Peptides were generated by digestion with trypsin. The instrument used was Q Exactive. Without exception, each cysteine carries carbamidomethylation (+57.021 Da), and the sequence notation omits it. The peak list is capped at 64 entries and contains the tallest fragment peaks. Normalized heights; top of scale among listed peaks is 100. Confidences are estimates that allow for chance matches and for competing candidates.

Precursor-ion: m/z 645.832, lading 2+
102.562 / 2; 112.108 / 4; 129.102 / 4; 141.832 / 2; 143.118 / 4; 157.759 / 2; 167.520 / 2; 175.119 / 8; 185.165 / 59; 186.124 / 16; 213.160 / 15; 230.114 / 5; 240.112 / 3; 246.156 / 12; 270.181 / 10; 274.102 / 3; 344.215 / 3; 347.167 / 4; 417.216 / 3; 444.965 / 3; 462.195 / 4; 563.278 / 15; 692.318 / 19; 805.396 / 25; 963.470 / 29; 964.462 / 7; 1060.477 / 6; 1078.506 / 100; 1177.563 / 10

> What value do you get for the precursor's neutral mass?
It is 1289.649 Da, since (m/z − 1.00728) × 2 gives that value.

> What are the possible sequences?
IVDGTIESETAR 99%

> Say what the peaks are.
1078.506 [y10]; 185.165 [a2]; 963.470 [y9]; 805.396 [y7]; 692.318 [y6]; 563.278 [y5]; 213.160 [b2]; 246.156 [y2]; 1177.563 [y11]; 175.119 [y1]; 1060.477 [y10-H2O]; 274.102 [DGT internal]

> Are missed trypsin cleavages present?
The peptide contains none.